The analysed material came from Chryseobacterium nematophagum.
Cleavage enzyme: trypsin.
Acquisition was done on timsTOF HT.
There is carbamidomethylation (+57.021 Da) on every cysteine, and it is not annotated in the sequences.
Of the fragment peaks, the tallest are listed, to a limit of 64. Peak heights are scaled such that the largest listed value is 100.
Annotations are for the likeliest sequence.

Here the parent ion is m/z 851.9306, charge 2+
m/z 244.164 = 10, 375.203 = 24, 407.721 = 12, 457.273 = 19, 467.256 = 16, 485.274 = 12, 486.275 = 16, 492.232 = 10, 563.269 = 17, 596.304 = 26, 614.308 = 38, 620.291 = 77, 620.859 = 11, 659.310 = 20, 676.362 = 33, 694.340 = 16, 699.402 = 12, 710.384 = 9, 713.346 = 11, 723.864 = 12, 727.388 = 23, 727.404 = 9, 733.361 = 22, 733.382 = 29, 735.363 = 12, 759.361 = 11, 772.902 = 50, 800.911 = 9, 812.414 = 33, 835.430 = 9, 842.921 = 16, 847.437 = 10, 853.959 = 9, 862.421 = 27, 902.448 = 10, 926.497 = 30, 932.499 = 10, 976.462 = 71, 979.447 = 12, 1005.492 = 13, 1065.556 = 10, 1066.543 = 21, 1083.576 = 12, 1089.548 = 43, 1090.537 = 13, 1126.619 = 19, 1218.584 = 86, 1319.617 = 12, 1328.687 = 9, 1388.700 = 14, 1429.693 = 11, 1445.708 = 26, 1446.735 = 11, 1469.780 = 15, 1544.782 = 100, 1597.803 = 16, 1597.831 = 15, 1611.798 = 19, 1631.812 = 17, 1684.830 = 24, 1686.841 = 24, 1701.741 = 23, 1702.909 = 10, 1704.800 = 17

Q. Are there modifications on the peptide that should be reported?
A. No, none.

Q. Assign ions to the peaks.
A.
244.164 y2
375.203 y3
467.256 b6-H2O
485.274 b6
563.269 y5
596.304 b7-H2O
614.308 b7
620.291 y6
699.402 a8
727.404 b8
733.382 y7
772.902 y15 2+
842.921 precursor-H2O 2+
862.421 y8
976.462 y9
1065.556 b11-H2O
1066.543 b11-NH3
1083.576 b11
1089.548 y10
1218.584 y11
1388.700 y13
1445.708 y14
1544.782 y15
1631.812 y16

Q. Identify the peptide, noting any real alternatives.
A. ASVGGLEINEIGGMMPK (almost certain)

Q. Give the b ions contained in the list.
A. b6, b7, b8 and b11.

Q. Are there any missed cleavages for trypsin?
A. Zero missed sites.

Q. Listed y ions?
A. y2, y3, y5, y6, y7, y8, y9, y10, y11, y13, y14, y15 and y16.

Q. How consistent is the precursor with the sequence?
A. Theory gives m/z 851.9288; the error is then +2.2 ppm.